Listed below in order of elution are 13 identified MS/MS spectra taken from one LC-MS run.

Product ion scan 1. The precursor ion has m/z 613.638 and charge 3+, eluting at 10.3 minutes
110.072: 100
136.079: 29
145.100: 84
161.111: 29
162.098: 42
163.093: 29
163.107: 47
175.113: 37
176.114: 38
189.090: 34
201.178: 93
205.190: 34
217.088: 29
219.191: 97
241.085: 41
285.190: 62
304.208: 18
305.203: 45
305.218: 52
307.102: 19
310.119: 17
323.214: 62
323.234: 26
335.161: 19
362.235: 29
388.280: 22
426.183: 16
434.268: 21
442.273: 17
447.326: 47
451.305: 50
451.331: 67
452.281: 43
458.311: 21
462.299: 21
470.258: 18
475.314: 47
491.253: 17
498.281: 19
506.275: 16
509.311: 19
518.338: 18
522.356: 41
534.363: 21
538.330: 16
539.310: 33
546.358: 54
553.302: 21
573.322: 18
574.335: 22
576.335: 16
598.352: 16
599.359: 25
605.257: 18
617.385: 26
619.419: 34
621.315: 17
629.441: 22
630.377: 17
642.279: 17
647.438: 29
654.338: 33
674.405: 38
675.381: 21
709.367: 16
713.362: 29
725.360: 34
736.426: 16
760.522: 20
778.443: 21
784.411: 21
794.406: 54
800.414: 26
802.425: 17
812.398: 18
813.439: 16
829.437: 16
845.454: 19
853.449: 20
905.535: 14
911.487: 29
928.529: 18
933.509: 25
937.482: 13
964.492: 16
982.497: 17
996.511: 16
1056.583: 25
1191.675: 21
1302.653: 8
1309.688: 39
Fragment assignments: 598.35: y2; 800.41: y4; 452.28: b1; 539.31: b2; 654.34: b3; 812.40: b5; 911.49: b6; 794.41: b5-H2O; 784.41: a5
Potential peptides:
1. (+304.21)-FSDASVQSDM(+15.99)K(+304.21), probability 90%
Share of listed intensity explained: 10% | Protein match: Heat shock cognate 70 kDa protein (Ahy_B03g068396, A0A445A9Y6) | Protein positions: 89-99 | Species: Arachis hypogaea

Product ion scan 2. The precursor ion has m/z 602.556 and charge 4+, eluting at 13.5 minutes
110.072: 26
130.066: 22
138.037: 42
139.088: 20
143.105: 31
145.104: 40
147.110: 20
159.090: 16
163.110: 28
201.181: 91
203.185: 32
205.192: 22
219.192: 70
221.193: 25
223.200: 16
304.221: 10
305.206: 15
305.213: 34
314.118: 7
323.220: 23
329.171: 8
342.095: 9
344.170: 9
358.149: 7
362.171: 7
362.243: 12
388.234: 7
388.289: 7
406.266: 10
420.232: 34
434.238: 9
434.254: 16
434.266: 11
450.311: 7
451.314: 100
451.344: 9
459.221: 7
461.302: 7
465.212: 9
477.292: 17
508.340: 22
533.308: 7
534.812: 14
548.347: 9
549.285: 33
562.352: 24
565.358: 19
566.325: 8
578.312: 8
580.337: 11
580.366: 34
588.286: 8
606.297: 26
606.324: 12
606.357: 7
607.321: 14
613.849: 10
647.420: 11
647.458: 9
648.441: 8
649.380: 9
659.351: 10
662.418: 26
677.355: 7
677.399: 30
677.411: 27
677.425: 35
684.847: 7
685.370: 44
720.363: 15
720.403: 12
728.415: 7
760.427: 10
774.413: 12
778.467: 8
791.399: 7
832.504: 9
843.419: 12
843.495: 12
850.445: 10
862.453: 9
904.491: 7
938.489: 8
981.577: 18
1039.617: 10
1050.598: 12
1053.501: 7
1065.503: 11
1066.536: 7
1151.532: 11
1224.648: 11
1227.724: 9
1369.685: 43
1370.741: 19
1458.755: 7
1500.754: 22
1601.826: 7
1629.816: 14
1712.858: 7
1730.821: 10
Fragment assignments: 451.31: y1; 580.37: y2; 677.41: y3; 778.47: y4; 420.23: b1; 981.58: b3; 534.81: b4^2; 685.37: b6^2; 1500.75: b7; 1629.82: b8; 1730.82: b9; 562.35: y2-H2O; 1050.60: b4-H2O; 1712.86: b9-H2O; 649.38: K(+304.21)ES internal; 159.09: imm(W); 305.21: intact tag
Potential peptides:
1. (+304.21)-DK(+304.21)ESWDMETPEK(+304.21), probability 99%
Share of listed intensity explained: 24%

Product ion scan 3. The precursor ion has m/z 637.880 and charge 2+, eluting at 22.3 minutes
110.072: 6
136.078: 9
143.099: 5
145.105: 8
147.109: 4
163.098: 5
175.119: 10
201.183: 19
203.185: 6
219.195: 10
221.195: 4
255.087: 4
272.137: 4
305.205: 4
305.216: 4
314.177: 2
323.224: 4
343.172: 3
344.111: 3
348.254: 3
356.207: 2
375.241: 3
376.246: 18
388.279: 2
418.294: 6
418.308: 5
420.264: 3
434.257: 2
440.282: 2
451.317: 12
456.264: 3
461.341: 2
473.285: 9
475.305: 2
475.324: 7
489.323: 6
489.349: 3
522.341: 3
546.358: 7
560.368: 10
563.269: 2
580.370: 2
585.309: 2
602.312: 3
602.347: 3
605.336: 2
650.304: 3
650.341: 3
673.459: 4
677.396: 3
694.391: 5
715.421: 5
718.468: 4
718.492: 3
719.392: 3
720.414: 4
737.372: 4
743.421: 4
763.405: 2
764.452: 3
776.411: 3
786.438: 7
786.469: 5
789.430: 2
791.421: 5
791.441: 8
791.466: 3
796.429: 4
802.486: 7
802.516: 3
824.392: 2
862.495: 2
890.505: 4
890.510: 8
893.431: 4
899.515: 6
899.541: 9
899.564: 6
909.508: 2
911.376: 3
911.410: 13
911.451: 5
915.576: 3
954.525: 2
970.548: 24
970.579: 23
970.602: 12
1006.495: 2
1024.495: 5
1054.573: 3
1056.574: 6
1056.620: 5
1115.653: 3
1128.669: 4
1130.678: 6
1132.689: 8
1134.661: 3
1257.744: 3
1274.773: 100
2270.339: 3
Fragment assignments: 175.12: y1; 473.29: y4; 715.42: y6; 786.44: y7; 899.54: y8; 376.25: b1; 560.37: b3; 673.46: b4; 802.49: b5; 915.58: b6; 272.14: y2-NH3; 343.17: y3-NH3; 456.26: y4-NH3; 585.31: y5-NH3; 348.25: a1; 461.34: a2; 1274.77: prec
Potential peptides:
1. (+304.21)-ALALELANR, probability 99%
Share of listed intensity explained: 33%
Likely interfering peptide: (+304.21)-IGAMNVISSSSESATR (3+, m/z 638.66): 546.36: b3; 650.30: y6; 677.40: b4; 791.44: b5; 890.51: b6; 911.41: y9; 1024.50: y10

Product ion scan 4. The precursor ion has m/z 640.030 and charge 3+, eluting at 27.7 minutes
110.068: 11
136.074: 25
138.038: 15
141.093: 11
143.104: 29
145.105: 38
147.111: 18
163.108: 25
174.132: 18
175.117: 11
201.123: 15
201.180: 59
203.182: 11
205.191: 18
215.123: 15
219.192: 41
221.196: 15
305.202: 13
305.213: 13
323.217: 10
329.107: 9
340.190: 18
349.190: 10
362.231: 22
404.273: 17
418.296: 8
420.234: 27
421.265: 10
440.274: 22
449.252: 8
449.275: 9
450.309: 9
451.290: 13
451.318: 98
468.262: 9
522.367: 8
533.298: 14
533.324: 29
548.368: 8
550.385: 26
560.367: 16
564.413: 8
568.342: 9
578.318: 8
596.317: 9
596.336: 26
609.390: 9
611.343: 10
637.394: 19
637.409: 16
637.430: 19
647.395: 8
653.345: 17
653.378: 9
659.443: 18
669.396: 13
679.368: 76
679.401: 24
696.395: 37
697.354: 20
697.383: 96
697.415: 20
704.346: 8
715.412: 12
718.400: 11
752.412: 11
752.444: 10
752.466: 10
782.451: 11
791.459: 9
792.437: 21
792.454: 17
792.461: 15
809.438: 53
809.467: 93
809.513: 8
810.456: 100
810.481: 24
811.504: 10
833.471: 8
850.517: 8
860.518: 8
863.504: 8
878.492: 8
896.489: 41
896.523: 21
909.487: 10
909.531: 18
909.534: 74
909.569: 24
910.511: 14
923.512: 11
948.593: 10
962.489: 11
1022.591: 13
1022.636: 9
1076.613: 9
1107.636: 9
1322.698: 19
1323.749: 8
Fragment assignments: 451.32: y1; 550.39: y2; 637.41: y3; 752.44: y4; 809.47: y5; 896.49: y6; 362.23: b1; 596.34: b3; 697.38: b4; 810.46: b5; 909.53: b6; 1022.64: b7; 791.46: y5-H2O; 792.44: y5-NH3; 878.49: y6-H2O; 653.38: y10-NH3^2; 578.32: b3-H2O; 679.37: b4-H2O; 792.45: b5-H2O; 421.27: a2; 568.34: a3; 305.21: intact tag
Potential peptides:
1. (+304.21)-GSFTIVLSGDSVK(+304.21), probability 99%
Share of listed intensity explained: 39%

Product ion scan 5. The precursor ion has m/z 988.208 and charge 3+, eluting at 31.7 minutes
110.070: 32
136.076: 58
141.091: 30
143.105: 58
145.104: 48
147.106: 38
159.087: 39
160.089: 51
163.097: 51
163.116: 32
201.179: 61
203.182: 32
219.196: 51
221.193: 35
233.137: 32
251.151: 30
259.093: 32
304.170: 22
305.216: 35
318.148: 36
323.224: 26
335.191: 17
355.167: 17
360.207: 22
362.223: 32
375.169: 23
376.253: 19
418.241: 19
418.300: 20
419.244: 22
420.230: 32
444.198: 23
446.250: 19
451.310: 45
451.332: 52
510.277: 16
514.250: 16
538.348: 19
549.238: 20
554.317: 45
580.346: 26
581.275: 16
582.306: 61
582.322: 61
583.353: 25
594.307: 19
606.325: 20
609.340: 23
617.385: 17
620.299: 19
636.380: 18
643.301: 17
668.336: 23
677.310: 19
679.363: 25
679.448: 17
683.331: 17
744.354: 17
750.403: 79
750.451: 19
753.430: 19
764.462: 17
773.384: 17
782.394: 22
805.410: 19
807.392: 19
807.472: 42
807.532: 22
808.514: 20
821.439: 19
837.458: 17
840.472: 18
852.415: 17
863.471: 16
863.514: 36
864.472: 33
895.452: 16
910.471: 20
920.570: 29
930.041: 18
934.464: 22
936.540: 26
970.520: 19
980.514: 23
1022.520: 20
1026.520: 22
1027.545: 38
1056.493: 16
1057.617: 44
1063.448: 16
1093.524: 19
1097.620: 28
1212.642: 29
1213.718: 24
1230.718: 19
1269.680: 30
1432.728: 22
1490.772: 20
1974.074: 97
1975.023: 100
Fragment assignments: 451.31: y1; 807.47: y5; 920.57: y6; 1057.62: y7; 1213.72: y9; 582.32: b3; 679.36: b4; 750.40: b5; 1212.64: b9; 1432.73: b11; 554.32: a3; 110.07: imm(H); 136.08: imm(Y)
Potential peptides:
1. (+304.21)-GGYPALYADGYGPYGVHLGAVEK(+304.21), probability 90%
Share of listed intensity explained: 18%

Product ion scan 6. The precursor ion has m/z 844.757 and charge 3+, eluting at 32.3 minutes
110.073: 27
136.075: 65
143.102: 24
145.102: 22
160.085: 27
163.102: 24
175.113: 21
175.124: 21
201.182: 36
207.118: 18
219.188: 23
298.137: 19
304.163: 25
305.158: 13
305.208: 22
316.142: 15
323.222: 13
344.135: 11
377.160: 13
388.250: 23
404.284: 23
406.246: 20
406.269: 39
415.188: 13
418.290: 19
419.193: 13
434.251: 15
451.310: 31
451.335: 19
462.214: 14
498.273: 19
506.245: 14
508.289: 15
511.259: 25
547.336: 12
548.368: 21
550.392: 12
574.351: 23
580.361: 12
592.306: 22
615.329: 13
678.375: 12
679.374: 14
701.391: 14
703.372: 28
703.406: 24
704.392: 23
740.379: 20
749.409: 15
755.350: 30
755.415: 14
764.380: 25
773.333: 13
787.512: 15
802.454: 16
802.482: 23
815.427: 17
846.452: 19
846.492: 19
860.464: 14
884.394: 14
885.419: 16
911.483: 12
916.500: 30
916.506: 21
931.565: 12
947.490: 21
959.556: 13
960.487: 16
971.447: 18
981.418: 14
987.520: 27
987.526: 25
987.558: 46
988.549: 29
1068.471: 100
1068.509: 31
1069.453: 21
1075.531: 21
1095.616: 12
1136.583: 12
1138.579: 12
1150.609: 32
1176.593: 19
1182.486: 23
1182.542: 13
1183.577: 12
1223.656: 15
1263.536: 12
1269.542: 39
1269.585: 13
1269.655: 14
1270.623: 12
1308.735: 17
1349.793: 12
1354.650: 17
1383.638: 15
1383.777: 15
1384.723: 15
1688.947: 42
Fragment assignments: 755.35: y6; 884.39: y7; 1068.47: y9; 1182.54: y10; 1269.54: y11; 574.35: b3; 703.41: b4; 802.45: b5; 916.51: b6; 987.53: b7; 1150.61: b8; 971.45: y17-NH3^2; 136.08: imm(Y)
Potential peptides:
1. (+304.21)-TPAEVNAYLSNPSEYTNAMR, probability 99%
Share of listed intensity explained: 20% | Protein match: E1 ubiquitin-activating enzyme (Ahy_A07g032472, A0A445C6Y4) | Protein positions: 789-808 | Species: Arachis hypogaea

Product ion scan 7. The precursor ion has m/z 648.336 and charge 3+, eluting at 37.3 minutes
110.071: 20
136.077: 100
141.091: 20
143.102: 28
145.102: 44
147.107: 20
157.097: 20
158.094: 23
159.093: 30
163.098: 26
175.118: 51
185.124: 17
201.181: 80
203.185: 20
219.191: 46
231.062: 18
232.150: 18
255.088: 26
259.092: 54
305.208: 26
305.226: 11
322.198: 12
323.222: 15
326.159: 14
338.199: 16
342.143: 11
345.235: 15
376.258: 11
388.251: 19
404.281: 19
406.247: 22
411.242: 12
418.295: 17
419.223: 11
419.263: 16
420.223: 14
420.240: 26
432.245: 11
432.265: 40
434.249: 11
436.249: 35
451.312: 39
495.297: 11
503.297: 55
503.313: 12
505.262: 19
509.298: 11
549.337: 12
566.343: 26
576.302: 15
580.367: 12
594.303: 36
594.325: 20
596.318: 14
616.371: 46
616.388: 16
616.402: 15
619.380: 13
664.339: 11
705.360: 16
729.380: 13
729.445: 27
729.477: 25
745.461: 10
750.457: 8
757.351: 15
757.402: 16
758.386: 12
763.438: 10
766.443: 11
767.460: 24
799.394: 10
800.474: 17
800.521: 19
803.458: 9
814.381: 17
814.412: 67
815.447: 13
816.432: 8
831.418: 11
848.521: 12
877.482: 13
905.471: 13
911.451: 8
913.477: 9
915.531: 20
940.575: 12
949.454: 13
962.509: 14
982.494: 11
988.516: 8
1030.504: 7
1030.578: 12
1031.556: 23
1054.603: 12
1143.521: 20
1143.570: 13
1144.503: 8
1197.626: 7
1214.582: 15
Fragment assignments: 175.12: y1; 503.30: y5; 616.37: y6; 915.53: y9; 436.25: b1; 594.33: b3; 814.41: b5; 913.48: b6; 1143.52: b8; 1214.58: b9; 158.09: y1-NH3; 576.30: b3-H2O; 495.30: a2; 136.08: imm(Y)
Potential peptides:
1. (+304.21)-MSAYGVDDALLASAVR, probability 99%
Share of listed intensity explained: 24% | Protein match: RRM domain-containing protein (Ahy_A08g038727, A0A445BU71) | Protein positions: 58-73 | Species: Arachis hypogaea

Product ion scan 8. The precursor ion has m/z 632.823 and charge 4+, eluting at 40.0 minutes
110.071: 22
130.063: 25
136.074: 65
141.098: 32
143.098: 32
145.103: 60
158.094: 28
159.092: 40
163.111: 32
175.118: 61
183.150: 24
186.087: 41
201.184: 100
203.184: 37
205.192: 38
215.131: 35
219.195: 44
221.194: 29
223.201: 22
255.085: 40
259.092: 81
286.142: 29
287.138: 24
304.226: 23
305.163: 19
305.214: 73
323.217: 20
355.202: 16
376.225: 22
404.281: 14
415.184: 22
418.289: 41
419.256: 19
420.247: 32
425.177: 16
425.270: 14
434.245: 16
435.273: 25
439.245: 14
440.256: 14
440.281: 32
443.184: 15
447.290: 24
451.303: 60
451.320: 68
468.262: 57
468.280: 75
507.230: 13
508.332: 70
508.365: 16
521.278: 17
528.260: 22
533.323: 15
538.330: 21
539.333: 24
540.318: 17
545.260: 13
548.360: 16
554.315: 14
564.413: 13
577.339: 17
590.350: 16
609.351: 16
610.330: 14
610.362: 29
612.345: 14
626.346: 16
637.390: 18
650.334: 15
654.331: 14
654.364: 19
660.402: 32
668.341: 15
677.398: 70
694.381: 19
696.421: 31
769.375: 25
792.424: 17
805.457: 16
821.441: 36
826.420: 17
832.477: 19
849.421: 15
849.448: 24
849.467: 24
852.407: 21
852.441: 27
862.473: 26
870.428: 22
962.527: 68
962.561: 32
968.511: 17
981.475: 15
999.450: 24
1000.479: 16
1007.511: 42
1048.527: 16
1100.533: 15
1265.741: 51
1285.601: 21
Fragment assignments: 451.32: y1; 508.33: y2; 696.42: y4; 468.28: b1; 654.36: b2; 769.38: b3; 870.43: b4; 1100.53: b6; 1285.60: b8; 677.40: y10-H2O^2; 821.44: y13-NH3^2; 852.41: b4-H2O; 981.48: b5-H2O; 440.28: a1; 287.14: TGQ internal; 136.07: imm(Y); 159.09: imm(W); 305.21: intact tag
Potential peptides:
1. (+304.21)-YWDTETGQVISTFSTGK(+304.21), probability 99%
Share of listed intensity explained: 25%

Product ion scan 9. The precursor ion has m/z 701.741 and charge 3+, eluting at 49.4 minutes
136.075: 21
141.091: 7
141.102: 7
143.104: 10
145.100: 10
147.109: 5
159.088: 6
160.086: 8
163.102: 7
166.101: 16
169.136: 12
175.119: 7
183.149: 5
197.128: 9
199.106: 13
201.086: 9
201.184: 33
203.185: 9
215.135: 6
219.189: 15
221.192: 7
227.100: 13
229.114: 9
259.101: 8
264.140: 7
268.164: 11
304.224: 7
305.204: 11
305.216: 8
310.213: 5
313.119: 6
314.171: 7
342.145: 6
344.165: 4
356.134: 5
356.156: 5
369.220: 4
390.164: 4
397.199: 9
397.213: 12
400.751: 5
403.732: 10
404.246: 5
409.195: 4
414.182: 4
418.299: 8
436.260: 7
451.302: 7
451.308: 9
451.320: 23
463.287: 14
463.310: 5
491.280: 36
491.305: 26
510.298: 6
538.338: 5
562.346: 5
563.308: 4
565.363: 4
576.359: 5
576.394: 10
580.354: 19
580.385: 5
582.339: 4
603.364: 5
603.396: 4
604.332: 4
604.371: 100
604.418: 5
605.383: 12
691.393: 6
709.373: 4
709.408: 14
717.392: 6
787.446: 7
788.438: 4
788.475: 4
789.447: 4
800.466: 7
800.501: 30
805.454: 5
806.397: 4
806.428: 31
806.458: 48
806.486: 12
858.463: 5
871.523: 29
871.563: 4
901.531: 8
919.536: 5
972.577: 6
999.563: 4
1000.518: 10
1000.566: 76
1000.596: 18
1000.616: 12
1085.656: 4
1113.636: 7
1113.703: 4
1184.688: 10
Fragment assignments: 451.32: y1; 580.35: y2; 709.41: y3; 806.46: y4; 403.73: y4^2; 919.54: y5; 604.37: b2; 800.50: b4; 871.52: b5; 1000.57: b6; 1184.69: b8; 562.35: y2-H2O; 691.39: y3-H2O; 788.44: y4-H2O; 901.53: y5-H2O; 972.58: y6-H2O; 1085.66: y7-H2O; 268.16: PVA internal; 310.21: LPV internal; 314.17: AEL internal
Potential peptides:
1. (+304.21)-WLPVAELALPEEK(+304.21), probability 99%
Share of listed intensity explained: 38% | Protein match: Protein SEH1 (Ahy_A05g024699, A0A445D6T4) | Protein positions: 217-229 | Species: Arachis hypogaea

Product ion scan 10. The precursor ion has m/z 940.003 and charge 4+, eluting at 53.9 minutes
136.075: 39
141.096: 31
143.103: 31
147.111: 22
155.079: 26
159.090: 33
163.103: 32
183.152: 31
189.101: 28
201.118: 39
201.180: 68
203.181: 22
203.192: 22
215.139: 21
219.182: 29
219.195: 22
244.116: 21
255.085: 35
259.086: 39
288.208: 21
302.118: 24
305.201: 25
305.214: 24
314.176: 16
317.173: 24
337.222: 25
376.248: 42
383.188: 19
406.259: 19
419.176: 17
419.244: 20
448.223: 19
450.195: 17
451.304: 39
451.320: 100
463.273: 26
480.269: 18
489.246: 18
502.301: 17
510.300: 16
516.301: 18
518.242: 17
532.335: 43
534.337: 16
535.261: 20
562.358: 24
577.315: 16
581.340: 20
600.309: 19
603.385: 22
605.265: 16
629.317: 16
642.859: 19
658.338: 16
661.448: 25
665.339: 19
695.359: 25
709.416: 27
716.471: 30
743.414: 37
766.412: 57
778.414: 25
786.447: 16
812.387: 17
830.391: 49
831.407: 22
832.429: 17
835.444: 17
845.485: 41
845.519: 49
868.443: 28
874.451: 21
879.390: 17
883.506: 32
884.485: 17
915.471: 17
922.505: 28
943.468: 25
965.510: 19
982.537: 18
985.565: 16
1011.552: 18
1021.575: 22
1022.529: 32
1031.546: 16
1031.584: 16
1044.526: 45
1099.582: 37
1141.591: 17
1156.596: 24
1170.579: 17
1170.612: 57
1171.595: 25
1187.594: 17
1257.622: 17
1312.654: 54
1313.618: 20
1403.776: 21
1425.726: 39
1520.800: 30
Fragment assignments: 451.32: y1; 786.45: y4; 883.51: y5; 1099.58: y7; 1156.60: y8; 1520.80: y12; 1031.55: y18^2; 532.34: b2; 603.39: b3; 716.47: b4; 845.52: b5; 1031.58: b6; 922.51: y16-H2O^2; 1022.53: y18-H2O^2; 136.08: imm(Y); 159.09: imm(W); 305.21: intact tag
Potential peptides:
1. (+304.21)-NLALEWGTDYDITVNGVAPGPIGDTPGMFK(+304.21), probability 90%
Share of listed intensity explained: 22% | Protein match: 2,4-dienoyl-CoA reductase [(3E)-enoyl-CoA-producing] (Ahy_B03g066338, A0A445A3R7) | Protein positions: 181-210 | Species: Arachis hypogaea

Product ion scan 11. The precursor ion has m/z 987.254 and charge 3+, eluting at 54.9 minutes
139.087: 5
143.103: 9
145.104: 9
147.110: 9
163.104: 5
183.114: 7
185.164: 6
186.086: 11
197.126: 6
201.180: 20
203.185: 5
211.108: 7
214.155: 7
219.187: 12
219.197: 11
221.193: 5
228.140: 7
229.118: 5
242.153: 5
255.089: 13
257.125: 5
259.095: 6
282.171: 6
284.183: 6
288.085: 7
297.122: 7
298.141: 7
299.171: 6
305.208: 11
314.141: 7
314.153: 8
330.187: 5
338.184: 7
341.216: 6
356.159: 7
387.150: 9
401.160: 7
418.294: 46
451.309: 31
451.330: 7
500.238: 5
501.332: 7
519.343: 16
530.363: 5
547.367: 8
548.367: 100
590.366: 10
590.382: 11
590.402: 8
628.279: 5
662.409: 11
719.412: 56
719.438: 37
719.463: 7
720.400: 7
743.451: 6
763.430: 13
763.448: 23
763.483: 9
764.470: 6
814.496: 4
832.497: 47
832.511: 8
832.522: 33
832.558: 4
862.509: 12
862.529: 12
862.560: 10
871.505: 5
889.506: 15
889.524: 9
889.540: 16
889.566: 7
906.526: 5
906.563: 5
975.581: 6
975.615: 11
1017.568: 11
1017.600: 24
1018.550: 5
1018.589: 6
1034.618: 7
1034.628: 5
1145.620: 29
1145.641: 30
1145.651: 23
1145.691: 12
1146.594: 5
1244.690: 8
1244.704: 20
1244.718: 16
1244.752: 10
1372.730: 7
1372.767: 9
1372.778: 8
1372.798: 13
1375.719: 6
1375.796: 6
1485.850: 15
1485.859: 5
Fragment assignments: 548.37: y2; 662.41: y3; 862.53: y5; 975.62: y6; 1375.80: y10; 418.29: b1; 519.34: b2; 590.38: b3; 719.41: b4; 832.51: b5; 889.52: b6; 1017.60: b7; 1145.65: b8; 1244.72: b9; 1372.78: b10; 1485.86: b11; 530.36: y2-H2O; 501.33: b2-H2O; 814.50: b5-H2O; 871.51: b6-H2O; 288.09: GDD internal; 299.17: IGQ internal; 341.22: VQI internal; 387.15: VGDD internal
Potential peptides:
1. (+304.21)-LTAEIGQQVQIVGDDLLVTNPK(+304.21), probability 99%
Share of listed intensity explained: 34%

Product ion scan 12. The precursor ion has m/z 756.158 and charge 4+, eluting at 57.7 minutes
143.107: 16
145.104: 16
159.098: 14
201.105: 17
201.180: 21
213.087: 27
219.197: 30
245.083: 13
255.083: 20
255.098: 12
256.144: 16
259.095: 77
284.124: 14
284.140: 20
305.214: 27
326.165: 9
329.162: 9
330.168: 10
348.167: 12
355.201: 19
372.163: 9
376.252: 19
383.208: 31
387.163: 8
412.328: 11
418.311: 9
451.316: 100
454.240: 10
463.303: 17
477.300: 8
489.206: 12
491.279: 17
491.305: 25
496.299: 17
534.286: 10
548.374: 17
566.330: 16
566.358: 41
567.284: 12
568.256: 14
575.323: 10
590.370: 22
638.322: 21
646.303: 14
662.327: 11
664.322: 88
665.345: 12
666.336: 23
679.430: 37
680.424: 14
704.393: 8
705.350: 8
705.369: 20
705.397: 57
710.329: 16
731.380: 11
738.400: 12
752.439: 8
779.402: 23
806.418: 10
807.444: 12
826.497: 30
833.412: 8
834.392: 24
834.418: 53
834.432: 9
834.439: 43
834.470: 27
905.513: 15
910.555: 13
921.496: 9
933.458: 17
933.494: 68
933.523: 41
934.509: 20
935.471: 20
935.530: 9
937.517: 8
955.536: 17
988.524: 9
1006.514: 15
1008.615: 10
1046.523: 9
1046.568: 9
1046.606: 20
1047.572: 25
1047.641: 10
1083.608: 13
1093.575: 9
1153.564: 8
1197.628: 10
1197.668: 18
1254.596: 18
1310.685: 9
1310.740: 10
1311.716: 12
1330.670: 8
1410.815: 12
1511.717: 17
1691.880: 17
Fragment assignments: 451.32: y1; 679.43: y3; 826.50: y4; 955.54: y5; 1083.61: y6; 1197.63: y7; 1310.74: y8; 988.52: y14^2; 590.37: b2; 705.40: b3; 834.43: b4; 933.49: b5; 1046.57: b6; 937.52: y5-H2O; 463.30: a1; 284.12: PDA internal; 383.21: PWV internal; 305.21: intact tag
Potential peptides:
1. (+304.21)-WVDEVIPDAPWVINQEFLDK(+304.21), probability 99%
Share of listed intensity explained: 25%

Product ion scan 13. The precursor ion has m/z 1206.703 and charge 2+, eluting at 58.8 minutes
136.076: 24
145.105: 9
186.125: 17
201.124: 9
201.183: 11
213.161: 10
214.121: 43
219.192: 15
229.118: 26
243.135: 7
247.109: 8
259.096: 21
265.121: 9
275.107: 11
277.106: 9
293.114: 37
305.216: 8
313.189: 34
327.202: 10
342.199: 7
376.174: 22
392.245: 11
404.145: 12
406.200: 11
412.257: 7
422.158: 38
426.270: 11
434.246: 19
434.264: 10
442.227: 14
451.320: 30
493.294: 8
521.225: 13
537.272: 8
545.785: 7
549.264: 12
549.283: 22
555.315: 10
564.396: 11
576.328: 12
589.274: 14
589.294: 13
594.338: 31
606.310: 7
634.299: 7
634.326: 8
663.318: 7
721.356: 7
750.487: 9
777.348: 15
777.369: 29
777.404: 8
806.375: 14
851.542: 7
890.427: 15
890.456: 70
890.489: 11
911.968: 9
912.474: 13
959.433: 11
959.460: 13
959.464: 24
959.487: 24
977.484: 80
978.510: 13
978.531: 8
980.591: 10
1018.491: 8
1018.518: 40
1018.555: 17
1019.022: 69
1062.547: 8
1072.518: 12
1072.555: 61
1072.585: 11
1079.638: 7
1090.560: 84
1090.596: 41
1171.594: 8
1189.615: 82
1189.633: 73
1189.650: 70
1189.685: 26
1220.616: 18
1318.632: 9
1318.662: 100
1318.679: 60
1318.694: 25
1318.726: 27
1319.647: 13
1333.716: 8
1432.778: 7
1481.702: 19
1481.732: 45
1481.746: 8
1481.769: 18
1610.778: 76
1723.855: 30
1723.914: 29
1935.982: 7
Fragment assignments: 451.32: y1; 564.40: y2; 750.49: y3; 851.54: y4; 980.59: y5; 1079.64: y6; 392.25: b1; 493.29: b2; 594.34: b3; 978.51: b7; 1220.62: b9; 1333.72: b10; 1432.78: b11; 576.33: b3-H2O
Potential peptides:
1. (+304.21)-STTPESAIEIVETWLK(+304.21), probability 90%
Share of listed intensity explained: 8%

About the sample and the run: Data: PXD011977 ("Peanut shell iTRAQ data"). Sample organism: Arachis hypogaea. Recorded for this sample: run type: fraction series; material: shell; extract: high-pH reversed-phase peptide fraction; itraq channels: mixed treatment conditions. Enzymatic digestion was performed using trypsin. Note that the instrument was TripleTOF 5600.